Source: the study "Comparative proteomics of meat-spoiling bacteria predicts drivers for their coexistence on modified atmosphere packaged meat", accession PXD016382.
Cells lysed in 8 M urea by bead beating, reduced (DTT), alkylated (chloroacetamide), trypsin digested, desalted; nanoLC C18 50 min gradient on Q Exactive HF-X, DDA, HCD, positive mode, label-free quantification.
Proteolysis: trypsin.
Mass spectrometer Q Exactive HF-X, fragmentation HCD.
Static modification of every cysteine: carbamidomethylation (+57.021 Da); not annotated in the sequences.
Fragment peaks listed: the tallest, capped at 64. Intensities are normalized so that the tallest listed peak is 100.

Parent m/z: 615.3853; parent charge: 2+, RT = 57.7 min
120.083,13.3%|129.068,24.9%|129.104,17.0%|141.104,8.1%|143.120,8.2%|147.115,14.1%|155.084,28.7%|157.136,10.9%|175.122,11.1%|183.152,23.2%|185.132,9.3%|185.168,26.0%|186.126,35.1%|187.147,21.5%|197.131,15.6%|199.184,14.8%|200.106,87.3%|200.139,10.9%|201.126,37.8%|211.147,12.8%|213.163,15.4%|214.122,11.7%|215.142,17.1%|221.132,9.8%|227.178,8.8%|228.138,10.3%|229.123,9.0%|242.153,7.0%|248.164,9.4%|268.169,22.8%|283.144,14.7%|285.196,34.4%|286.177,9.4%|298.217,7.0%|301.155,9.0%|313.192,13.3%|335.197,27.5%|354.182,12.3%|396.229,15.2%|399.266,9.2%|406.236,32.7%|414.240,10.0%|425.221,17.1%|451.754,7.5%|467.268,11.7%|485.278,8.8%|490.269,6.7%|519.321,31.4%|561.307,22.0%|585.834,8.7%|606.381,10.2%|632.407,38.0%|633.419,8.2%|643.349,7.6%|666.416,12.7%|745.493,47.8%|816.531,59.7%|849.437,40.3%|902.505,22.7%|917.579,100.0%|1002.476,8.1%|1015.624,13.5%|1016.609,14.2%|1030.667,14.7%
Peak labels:
ion	m/z
y1 +K	147.12
y2 +T	248.16
y3 +S	335.20
y4 +A	406.24
y5 +I	519.32
y6 +L	632.41
y7 +L	745.49
y8 +A	816.53
y9 +T	917.58
y10 +L	1030.67
b2 +AG	129.07
b3 +A	200.11
b4 +L	313.19
b5 +T	414.24
b6 +A	485.28
y1-H2O	129.10
b5-H2O	396.23
b6-H2O	467.27
a4	285.20
p-H2O++	606.38
internal-AL-CO	157.14
internal-AL	185.13
internal-LT-CO	187.15
internal-LT-H2O	197.13
internal-LL-CO	199.18
internal-LT	215.14
internal-LL	227.18
internal-GAL	242.15
internal-ALL	298.22
internal-LTAL	399.27
Best hit: AGALTALLIASTK [0.80]; else AGALTALIIASTK [0.20]